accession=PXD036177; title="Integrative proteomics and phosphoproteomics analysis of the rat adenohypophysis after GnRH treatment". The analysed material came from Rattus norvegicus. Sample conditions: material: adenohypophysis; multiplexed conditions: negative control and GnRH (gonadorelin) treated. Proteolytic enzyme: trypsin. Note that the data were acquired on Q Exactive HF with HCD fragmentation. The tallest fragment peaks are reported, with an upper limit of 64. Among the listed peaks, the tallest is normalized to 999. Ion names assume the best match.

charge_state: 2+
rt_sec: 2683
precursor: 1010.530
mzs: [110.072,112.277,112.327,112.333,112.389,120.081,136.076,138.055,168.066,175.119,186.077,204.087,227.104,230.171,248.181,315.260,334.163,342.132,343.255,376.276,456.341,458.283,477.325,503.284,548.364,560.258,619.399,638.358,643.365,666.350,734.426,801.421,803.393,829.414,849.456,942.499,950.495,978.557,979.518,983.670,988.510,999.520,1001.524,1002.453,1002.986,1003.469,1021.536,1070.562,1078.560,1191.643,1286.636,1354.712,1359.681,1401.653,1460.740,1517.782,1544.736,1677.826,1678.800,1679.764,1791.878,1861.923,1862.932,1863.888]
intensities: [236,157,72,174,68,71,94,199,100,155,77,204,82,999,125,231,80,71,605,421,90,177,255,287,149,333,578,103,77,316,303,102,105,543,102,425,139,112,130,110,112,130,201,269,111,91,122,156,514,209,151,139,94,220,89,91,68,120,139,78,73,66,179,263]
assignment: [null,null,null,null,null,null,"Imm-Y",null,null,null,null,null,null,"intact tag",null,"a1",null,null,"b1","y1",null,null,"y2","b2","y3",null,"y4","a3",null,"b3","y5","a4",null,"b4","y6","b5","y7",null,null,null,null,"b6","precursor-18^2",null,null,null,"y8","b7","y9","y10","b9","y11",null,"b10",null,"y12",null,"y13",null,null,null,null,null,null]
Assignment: (tmt)-LC(cam)YYIGATDDAATK(tmt) [confident]
Modified residues: a TMT 6/10/11-plex tag on the N-terminus, carbamidomethylation on C2 and a TMT 6/10/11-plex tag on K14 | Observed mass: 2019.045 Da